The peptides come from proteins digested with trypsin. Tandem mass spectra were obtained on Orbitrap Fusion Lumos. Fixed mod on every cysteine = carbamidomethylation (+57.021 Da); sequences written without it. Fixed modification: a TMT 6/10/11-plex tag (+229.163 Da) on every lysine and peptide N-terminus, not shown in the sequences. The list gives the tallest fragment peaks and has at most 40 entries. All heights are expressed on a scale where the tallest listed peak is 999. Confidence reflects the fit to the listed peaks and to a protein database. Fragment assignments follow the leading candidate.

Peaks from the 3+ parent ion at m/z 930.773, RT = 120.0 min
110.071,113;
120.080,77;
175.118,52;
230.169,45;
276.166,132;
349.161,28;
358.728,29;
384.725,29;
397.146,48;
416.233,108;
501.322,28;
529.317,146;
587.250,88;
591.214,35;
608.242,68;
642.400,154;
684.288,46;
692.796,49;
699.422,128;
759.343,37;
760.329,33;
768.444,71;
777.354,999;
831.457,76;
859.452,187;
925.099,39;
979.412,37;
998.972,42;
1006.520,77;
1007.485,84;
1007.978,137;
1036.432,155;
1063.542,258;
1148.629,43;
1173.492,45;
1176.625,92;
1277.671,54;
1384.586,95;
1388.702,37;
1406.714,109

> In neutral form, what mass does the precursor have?
Neutral mass: 2789.297 Da; formula: (m/z − 1.00728) × 3.

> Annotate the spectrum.
110.071 is immonium H, 120.080 is immonium F, 175.118 is y1, 230.169 is intact tag, 276.166 is y2, 349.161 is int. PNH, 397.146 is int. HGSD, 416.233 is b2, 501.322 is a3, 529.317 is b3, 587.250 is y11^2+, 608.242 is int. PNHGSD, 642.400 is b4, 684.288 is y13-NH3^2+, 692.796 is y13^2+, 699.422 is b5, 759.343 is y7-H2O, 760.329 is y7-NH3, 777.354 is y7, 831.457 is a6, 859.452 is b6, 925.099 is precursor-NH3^3+, 979.412 is y9, 998.972 is b17-NH3^2+, 1006.520 is b7, 1007.485 is b17^2+, 1007.978 is b17^2+ M+1, 1036.432 is y10, 1063.542 is b8, 1148.629 is a9, 1173.492 is y11, 1176.625 is b9, 1277.671 is b10, 1384.586 is y13, 1388.702 is b11-H2O, 1406.714 is b11

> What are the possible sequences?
{"GELLGCFGLTEPNHGSDPGSMETR": "very strong"}